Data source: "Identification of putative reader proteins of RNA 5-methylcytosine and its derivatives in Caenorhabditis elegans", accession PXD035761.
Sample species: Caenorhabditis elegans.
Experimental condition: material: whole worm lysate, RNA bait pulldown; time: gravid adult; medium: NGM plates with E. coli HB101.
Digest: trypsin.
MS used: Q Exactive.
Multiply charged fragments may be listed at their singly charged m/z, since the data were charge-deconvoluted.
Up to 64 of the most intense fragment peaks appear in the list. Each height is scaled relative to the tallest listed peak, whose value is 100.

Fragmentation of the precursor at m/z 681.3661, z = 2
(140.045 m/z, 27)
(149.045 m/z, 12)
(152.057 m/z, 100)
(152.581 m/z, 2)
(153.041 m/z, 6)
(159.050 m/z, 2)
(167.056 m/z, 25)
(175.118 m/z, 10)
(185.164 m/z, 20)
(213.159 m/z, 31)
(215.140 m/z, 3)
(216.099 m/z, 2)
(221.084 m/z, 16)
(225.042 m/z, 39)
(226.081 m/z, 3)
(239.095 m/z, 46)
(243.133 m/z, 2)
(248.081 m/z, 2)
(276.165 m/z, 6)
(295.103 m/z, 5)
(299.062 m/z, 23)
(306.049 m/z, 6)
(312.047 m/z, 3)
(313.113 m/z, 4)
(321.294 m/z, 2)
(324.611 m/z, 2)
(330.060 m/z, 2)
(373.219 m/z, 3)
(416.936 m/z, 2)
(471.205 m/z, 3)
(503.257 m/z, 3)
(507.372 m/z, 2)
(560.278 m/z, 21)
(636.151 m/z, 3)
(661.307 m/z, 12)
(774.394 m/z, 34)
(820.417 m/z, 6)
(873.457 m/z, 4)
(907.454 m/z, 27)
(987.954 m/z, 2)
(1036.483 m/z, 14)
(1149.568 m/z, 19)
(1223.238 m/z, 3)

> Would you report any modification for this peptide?
Negative.

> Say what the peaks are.
y1: 175.118
a2: 185.164
b2: 213.159
y2: 276.165
y7: 820.417
y8: 907.454
y9: 1036.483
y10: 1149.568

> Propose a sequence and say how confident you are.
* VLIESNSETITR: 0.99

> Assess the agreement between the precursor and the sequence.
The error is -1.6 ppm, given a calculated m/z of 681.3672.

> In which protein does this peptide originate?
Flavin-containing monooxygenase (C01H6.4, Q17585), residues 117 to 128.